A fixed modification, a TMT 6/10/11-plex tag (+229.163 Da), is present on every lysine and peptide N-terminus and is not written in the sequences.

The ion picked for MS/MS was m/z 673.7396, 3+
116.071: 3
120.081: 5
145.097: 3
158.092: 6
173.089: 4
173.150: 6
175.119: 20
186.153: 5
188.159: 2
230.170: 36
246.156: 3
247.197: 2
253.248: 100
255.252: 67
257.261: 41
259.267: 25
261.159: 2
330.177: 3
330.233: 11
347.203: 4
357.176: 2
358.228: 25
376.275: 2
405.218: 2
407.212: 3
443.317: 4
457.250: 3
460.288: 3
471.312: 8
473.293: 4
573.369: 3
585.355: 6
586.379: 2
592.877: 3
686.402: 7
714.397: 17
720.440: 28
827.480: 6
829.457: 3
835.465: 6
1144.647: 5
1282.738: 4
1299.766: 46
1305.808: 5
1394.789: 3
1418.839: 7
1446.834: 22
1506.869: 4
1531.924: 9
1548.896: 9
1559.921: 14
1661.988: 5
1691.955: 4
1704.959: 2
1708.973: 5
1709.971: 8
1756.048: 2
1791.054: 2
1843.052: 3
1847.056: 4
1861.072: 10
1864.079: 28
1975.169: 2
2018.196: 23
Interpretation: QINEIKDFLLTAR
Conf.: 0.99
PTMs: only the fixed ones | Elemental formula: C86[13C]8H157N21[15N]2O25 | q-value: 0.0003 | Observed mass: 2018.197 Da
Fragment matches: y1 at 175.119 | y2 at 246.156 | y3 at 347.203 | y4 at 460.288 | y5 at 573.369 | y6 at 720.440 | y7 at 835.465 | y9 at 1305.808 | y11 at 1548.896 | y12 at 1661.988 | b1 at 358.228 | b2 at 471.312 | b3 at 585.355 | b4 at 714.397 | b5 at 827.480 | b6^2 at 592.877 | b7 at 1299.766 | b8 at 1446.834 | b9 at 1559.921 | y1-17 at 158.092 | y3-17 at 330.177 | b7-17 at 1282.738 | b11-18 at 1756.048 | a1 at 330.233 | a2 at 443.317 | a4 at 686.402 | a8 at 1418.839 | a9 at 1531.924 | int INE at 357.176 | int IKD at 586.379 | immonium F at 120.081 | intact tag at 230.170

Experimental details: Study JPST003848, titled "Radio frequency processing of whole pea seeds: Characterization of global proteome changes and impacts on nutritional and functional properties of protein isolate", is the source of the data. Sample: Lathyrus oleraceus subsp. oleraceus. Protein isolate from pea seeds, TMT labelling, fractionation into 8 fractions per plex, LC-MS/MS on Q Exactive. Sample conditions: material: seed protein isolate. Digestion of the proteins employed trypsin. Which instrument? Q Exactive.